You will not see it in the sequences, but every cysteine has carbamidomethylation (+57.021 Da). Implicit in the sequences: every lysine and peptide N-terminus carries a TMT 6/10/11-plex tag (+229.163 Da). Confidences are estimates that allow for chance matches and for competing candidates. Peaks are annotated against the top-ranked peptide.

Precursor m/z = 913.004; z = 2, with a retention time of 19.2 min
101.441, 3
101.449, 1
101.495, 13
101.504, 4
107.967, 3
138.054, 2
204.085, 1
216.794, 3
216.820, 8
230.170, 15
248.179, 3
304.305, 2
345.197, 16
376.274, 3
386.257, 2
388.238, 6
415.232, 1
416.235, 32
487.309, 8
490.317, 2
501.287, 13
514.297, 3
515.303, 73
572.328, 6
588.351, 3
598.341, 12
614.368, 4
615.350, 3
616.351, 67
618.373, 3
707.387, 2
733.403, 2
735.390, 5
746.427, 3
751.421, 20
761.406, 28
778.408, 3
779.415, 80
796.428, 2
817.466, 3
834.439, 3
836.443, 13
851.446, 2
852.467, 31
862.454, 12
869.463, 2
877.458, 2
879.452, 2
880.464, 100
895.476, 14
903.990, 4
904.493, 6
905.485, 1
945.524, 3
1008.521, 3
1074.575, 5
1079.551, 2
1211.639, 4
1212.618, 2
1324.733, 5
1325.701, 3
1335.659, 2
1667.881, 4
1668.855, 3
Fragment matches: y1 +K (376.274) | y2 +N (490.317) | y3 +Q (618.373) | y4 +Q (746.427) | y5 +A (817.466) | y6 +Q (945.524) | y7 +E (1074.575) | y8 +H (1211.639) | y9 +L (1324.733) | b2 +GV (386.257) | b3 +D (501.287) | b4 +L (614.368) | b5 +H (751.421) | b6 +E (880.464) | b7 +Q (1008.521) | b8 +A (1079.551) | b10 +QQ (1335.659) | y11-17^2 (761.406) | b5-18 (733.403) | b6-18 (862.454) | a6 (852.467) | precursor-18^2 (903.990) | precursor-17^2 (904.493) | intact tag (230.170)
Putative IDs:
1. GVDLHEQAQQNK: confident, 99%
Calculated monoisotopic mass: 1823.9896 Da
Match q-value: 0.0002
Protein: small monomeric GTPase (Rab5b, F7F3T1)
Position in protein: 198-209
Species: Rattus norvegicus

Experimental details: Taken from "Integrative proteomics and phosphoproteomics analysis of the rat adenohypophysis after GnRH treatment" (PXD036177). In terms of species, the sample is from Rattus norvegicus. The study asks how gonadotropin-releasing hormone (GnRH) stimulation changes protein abundance and protein phosphorylation in the rat adenohypophysis, in relation to FSH synthesis and secretion. Male rats received a GnRH analog (gonadorelin) or served as negative controls, three pooled replicates per group. Samples were TMT-labelled, combined, fractionated by high-pH HPLC and analysed for the proteome and an IMAC-enriched phosphoproteome. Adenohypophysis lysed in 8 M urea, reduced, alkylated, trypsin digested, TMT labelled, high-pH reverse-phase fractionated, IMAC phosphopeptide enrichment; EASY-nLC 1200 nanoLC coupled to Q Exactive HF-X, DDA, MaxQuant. Conditions of this sample: material: adenohypophysis; multiplexed conditions: negative control and GnRH (gonadorelin) treated. The digestion used trypsin. Ion dissociation was performed by HCD.